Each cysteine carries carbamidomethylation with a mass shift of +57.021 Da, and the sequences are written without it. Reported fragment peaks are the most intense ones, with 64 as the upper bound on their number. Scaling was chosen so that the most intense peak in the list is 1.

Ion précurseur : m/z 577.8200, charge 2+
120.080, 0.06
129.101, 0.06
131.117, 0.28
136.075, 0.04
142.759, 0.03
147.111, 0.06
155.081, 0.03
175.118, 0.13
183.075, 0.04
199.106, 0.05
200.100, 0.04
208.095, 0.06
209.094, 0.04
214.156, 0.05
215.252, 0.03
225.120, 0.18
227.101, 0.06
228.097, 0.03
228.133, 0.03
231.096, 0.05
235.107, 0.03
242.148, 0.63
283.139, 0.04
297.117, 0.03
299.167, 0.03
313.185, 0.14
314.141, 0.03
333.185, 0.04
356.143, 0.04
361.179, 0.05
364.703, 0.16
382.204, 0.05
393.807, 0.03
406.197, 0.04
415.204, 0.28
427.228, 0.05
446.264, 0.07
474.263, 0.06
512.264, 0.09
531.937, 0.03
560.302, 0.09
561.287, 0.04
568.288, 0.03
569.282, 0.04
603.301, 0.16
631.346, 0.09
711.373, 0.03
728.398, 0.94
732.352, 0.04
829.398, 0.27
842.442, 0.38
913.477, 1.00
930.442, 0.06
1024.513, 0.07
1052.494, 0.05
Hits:
1) LQANPANIASR: 99%
Calculated mass: 1153.6204 Da; Share of listed intensity explained: 64%; Bonds covered: 7 of 10; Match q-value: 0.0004; Stretches of unproven order: L1-Q2, A6-N7, A9-S10
Peaks accounted for: y9 (913.477); y7 (728.398); b2 (242.148); y8 (842.442); b2-NH3 (225.120); y7(2+) (364.703); b3 (313.185); y1 (175.118); y10-H2O(2+) (512.264); y6 (631.346); y10-NH3 (1024.513); y4 (446.264); b4 (427.228); a2 (214.156); internal-QA (200.100); internal-ANP (283.139); y3 (333.185); internal-QAN (314.141); y7-NH3 (711.373); internal-NI (228.133); internal-ANI (299.167)
Likely interfering peptide: EPTPEELGER (2+), giving b2 (227.101); y3 (361.179); y4 (474.263); y5 (603.301); y7 (829.398); y8 (930.442)

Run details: Enzyme used for proteolysis: trypsin. Fragmentation by HCD; spectra measured on Orbitrap Exploris 480.